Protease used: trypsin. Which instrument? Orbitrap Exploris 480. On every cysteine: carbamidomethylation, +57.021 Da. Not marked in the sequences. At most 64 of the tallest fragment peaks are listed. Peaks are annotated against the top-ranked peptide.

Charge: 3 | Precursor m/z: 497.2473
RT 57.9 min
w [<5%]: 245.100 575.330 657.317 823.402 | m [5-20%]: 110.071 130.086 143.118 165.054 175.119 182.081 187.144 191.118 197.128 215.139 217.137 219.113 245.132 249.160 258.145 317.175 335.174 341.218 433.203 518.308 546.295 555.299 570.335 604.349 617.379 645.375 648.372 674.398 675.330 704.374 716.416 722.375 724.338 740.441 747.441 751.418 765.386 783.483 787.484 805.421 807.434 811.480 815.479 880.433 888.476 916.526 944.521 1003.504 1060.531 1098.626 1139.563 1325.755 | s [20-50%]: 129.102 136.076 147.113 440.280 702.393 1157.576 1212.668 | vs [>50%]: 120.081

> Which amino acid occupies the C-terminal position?
Lysine [K].

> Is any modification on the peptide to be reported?
No reportable modification.

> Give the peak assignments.
y1 +K at 147.113, y3 +GM at 335.174, y6 +GLV at 604.349, y7 +F at 751.418, y8 +H at 888.476, y9 +D at 1003.504, y10 +G at 1060.531, y11 +P at 1157.576, b2 +FA at 219.113, y1-H2O at 129.102, y1-NH3 at 130.086, y11-H2O at 1139.563, a2 at 191.118, immonium H at 110.071, immonium F at 120.081

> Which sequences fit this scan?
FANPGDHFGLVGMK
Conf.: very high, 99%

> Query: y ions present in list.
y1, y3, y6, y7, y8, y9, y10 and y11.

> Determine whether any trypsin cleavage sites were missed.
None.